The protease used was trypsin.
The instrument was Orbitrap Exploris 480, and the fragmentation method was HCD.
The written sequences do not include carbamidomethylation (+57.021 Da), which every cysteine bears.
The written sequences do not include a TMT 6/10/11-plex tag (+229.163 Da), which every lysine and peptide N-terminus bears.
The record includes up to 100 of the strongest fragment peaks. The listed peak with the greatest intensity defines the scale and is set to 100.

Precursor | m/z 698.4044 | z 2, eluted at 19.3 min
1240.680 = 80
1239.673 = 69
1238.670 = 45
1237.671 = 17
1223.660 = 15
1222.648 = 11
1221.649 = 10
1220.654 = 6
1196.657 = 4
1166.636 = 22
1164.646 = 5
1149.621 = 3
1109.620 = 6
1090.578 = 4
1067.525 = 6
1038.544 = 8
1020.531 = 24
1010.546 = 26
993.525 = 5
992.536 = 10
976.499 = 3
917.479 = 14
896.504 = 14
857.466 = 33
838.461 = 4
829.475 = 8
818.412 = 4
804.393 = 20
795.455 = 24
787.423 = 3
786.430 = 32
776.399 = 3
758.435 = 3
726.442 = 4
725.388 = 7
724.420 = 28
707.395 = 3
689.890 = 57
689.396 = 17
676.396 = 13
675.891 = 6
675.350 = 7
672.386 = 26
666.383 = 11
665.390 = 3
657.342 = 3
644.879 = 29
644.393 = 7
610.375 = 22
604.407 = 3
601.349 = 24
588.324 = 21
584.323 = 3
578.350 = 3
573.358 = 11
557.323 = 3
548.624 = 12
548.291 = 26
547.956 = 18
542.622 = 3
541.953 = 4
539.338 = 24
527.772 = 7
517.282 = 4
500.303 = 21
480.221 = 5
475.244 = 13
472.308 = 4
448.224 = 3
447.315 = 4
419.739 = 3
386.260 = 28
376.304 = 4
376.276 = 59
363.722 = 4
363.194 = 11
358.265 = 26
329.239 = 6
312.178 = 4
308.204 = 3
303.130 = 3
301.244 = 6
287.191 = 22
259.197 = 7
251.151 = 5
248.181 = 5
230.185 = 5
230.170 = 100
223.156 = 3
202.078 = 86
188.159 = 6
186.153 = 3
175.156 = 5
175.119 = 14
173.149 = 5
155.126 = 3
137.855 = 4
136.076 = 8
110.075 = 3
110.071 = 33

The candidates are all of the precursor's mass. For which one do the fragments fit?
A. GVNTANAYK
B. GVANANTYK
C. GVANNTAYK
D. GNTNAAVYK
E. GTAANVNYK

Candidate A. b and y ions with a match: 16 for A, 8 for B, 10 for C, 6 for D and 6 for E.

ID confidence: 99%
Peak identities: 376.276 -> y1, 539.338 -> y2, 610.375 -> y3, 724.420 -> y4, 795.455 -> y5, 896.504 -> y6, 1010.546 -> y7, 1109.620 -> y8, 287.191 -> b1, 386.260 -> b2, 500.303 -> b3, 601.349 -> b4, 672.386 -> b5, 786.430 -> b6, 857.466 -> b7, 1020.531 -> b8, 707.395 -> y4-NH3, 992.536 -> y7-H2O, 993.525 -> y7-NH3, 584.323 -> b4-NH3, 259.197 -> a1, 358.265 -> a2, 472.308 -> a3, 573.358 -> a4, 644.393 -> a5, 758.435 -> a6, 829.475 -> a7, 689.396 -> precursor-H2O^2+, 689.890 -> precursor-NH3^2+, 136.076 -> Y immonium, 230.170 -> whole tag